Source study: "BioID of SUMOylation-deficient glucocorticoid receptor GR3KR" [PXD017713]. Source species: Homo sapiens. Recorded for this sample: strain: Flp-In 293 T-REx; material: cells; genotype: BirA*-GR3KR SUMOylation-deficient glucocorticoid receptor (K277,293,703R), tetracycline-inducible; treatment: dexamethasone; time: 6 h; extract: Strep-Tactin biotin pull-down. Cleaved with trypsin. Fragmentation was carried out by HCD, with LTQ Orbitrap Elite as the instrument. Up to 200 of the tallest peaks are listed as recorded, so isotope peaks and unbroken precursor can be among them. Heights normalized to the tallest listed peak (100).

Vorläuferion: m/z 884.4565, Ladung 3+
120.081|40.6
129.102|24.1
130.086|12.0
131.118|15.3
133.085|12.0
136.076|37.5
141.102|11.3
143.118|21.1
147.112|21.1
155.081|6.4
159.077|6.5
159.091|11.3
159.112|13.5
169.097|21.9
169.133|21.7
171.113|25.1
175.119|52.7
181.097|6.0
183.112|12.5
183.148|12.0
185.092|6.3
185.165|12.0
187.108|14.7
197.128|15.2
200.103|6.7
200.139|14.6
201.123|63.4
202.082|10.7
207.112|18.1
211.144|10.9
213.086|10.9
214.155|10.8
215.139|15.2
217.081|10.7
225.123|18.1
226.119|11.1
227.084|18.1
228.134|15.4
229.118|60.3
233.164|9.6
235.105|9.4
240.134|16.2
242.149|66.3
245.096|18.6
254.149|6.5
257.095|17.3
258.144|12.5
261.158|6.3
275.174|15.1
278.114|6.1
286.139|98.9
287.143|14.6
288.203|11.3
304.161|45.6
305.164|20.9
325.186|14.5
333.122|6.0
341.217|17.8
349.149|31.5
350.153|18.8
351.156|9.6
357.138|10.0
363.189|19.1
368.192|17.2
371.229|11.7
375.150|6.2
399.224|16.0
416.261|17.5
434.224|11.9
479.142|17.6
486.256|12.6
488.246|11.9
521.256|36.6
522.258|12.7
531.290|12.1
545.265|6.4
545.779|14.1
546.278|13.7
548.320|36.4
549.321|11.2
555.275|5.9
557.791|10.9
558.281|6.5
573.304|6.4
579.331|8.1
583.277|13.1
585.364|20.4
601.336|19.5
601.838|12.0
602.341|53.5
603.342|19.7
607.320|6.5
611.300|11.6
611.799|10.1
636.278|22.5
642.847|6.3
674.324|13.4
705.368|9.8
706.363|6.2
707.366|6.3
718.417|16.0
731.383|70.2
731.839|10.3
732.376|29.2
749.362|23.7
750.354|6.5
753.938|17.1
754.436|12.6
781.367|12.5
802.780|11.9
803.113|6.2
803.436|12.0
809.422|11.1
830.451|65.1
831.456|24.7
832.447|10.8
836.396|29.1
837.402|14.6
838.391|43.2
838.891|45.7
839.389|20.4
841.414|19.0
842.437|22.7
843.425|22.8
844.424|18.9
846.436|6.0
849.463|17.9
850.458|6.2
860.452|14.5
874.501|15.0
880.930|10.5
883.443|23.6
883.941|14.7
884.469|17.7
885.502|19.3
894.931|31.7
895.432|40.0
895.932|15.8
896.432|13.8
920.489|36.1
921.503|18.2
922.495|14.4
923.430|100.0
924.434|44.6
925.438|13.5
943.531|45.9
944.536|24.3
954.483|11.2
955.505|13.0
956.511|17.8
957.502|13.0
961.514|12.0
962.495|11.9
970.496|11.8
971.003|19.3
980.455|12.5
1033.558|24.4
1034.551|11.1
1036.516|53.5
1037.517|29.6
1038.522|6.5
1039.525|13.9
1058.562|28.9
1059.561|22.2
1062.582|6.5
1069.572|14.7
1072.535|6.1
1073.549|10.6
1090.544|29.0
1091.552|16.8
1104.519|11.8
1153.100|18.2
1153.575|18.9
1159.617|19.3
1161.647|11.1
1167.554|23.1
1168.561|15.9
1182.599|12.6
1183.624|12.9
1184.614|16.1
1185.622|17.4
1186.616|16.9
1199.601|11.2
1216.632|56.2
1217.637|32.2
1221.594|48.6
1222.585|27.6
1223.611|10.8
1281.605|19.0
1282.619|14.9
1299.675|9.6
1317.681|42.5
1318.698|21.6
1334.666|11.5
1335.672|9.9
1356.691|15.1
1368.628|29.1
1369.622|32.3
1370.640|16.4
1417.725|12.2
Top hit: LQVEH(+57.02)PVTEMITGTDLVEWQLR (65%); else LQVE(+57.02)HPVTEMITGTDLVEWQLR (5%)
Neutral mass: 2650.348 Da
Fragment annotation for the first candidate: 159.091 = imm. W, 175.119 = y1, 214.155 = a2, 225.123 = b2-NH3, 242.149 = b2, 288.203 = y2, 341.217 = b3, 375.150 = int. TGTD, 416.261 = y3, 545.779 = b9^2+, 546.278 = b9^2+ 13C, 602.341 = y4, 603.342 = y4 13C, 611.300 = b10^2+, 611.799 = b10^2+ 13C, 707.366 = y12-NH3^2+, 731.383 = y5, 830.451 = y6, 831.456 = y6 13C, 843.425 = b7-NH3, 844.424 = b7-NH3 13C, 860.452 = b7, 943.531 = y7, 944.536 = y7 13C, 961.514 = b8, 1058.562 = y8, 1059.561 = y8 13C, 1072.535 = b9-H2O, 1090.544 = b9, 1091.552 = b9 13C, 1159.617 = y9, 1199.601 = y10-NH3, 1216.632 = y10, 1217.637 = y10 13C, 1221.594 = b10, 1299.675 = y11-H2O, 1317.681 = y11, 1334.666 = b11, 1335.672 = b11 13C, 1417.725 = b12-H2O